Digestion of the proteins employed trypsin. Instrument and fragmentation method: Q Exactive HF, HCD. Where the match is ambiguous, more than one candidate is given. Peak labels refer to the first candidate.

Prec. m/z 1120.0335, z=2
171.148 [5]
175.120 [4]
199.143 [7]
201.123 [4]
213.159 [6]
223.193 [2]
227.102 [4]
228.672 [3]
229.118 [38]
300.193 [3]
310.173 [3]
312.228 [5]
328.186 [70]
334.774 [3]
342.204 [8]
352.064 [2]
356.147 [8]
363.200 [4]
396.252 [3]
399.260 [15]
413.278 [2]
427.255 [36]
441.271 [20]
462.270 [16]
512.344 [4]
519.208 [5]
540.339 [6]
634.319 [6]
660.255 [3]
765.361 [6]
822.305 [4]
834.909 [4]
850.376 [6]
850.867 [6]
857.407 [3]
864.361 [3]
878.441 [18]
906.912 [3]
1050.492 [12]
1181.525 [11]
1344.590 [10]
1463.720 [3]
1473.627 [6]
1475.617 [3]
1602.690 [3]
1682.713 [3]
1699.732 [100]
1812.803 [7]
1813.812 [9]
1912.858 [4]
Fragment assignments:
175.120,y_1 +R
363.200,y_3 +TS
462.270,y_4 +V
634.319,y_6 +GD
765.361,y_7 +M
878.441,y_8 +I
1050.492,y_10 +GD
1181.525,y_11 +M
1344.590,y_12 +Y
1473.627,y_13 +E
1602.690,y_14 +E
1699.732,y_15 +P
850.376,y_15^2
1812.803,y_16 +I
906.912,y_16^2
229.118,b_2 +VE
328.186,b_3 +V
427.255,b_4 +V
540.339,b_5 +I
1682.713,y_15-NH3
310.173,b_3-H2O
201.123,a_2
300.193,a_3
399.260,a_4
512.344,a_5
171.148,int(VV-CO)
199.143,int(VV)
213.159,int(VI)
227.102,int(PE)
312.228,int(VVI)
356.147,int(PEE)
441.271,int(EVVI)
519.208,int(PEEY)
1813.812,y_16 13C
Top candidate: VEVVIPEEYMGDIMGDVTSR
ID confidence: 0.99
Chemical formula: C96H155N23O34S2
Precursor error: -1.1 ppm
Matched intensity: 89%
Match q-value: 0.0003
Observed mass: 2238.052 Da